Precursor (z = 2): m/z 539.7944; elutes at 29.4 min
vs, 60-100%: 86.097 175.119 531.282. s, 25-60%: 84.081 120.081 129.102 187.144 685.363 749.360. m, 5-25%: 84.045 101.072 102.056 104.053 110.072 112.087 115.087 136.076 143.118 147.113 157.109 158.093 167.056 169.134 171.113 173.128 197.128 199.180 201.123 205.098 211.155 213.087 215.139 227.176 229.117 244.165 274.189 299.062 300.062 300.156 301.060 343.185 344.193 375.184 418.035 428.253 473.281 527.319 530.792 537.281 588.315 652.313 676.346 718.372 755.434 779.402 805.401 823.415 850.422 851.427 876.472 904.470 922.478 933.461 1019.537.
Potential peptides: {"RVFPSMSVR": 0.99}
PTMs: none | Formula: C47H79N15O12S | Mass error: -1.0 ppm | Backbone bonds with an ion: 6 of 8 | Source protein: High-affinity branched-chain amino acid transport protein (ABC superfamily, atp_bind) (braG, Q0RSQ8) | Residues: 87-95 | Species: Frankia alni | Measured neutral mass: 1077.574 Da | Order not fixed by the main ion series: P4-M6
Interpreted peaks: {"175.119": "y(1) +R", "274.189": "y(2) +V", "676.346": "y(6)", "823.415": "y(7) +F", "922.478": "y(8) +V", "718.372": "b(6)", "805.401": "b(7) +S", "904.470": "b(8) +V", "157.109": "y(1)-18", "158.093": "y(1)-17", "344.193": "y(3)-17", "876.472": "a(8)", "530.792": "precursor-18^2", "531.282": "precursor-17^2", "104.053": "M immonium", "112.087": "R-17 immonium", "120.081": "F immonium"}

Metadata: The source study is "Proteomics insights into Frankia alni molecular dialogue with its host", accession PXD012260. Species sampled: Frankia alni ACN14a. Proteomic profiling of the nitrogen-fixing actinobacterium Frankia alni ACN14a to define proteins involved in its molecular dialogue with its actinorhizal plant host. Recorded for this sample: strain: ACN14a. Enzyme used for proteolysis: trypsin. Data acquired on Q Exactive.